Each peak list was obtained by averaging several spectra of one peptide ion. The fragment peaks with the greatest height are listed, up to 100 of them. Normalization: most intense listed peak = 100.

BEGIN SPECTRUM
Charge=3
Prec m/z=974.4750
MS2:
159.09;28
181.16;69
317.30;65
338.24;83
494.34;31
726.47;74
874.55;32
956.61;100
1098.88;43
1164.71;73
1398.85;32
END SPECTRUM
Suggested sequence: HAFEAGITFFDTADAYGPHTNEVLLGK 60% or something else 40%
Fragment annotation: 159.09 (y3++), 181.16 (a2+), 317.30 (y3+), 338.24 (b3-H2O+), 726.47 (b7+), 956.61 (b18++), 1098.88 (y20++), 1164.71 (y11+), 1398.85 (y13+)

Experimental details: In terms of species, the sample is from Zea mays. Peptides were fragmented with HCD. Low-resolution MS/MS; allow 0.5 m/z on fragment masses.